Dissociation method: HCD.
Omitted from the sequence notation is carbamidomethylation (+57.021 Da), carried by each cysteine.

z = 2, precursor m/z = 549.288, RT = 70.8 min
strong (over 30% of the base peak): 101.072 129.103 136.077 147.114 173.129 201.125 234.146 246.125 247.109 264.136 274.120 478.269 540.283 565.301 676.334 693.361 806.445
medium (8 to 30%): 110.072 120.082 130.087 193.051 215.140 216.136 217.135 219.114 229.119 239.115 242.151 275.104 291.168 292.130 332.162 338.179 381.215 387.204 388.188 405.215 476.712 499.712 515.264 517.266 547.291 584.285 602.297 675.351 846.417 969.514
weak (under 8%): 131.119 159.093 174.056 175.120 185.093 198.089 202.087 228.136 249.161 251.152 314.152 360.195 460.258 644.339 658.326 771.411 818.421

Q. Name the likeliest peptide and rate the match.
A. QYLQSPFSK
Est. probability: 99%

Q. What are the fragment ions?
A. y1 at 147.114 | y2 at 234.146 | y3 at 381.215 | y4 at 478.269 | y5 at 565.301 | y6 at 693.361 | y7 at 806.445 | y8 at 969.514 | b2 at 292.130 | b3 at 405.215 | y1-H2O at 129.103 | y1-NH3 at 130.087 | y2-H2O at 216.136 | y4-H2O at 460.258 | y5-H2O at 547.291 | y6-H2O at 675.351 | y6-NH3 at 676.334 | y6-H2O++ at 338.179 | b2-H2O at 274.120 | b2-NH3 at 275.104 | b3-H2O at 387.204 | b3-NH3 at 388.188 | b4-H2O at 515.264 | b5-H2O at 602.297 | b7-H2O at 846.417 | a1 at 101.072 | a2 at 264.136 | parent-H2O++ at 540.283 | internal SP at 185.093 | internal LQ at 242.151 | internal SPF-H2O at 314.152 | internal SPF at 332.162 | F immonium at 120.082 | Y immonium at 136.077

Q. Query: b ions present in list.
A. b2 and b3.

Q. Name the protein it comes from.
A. Protein LEG1 homolog (LEG1, Q6P5S2), residues 191 to 199.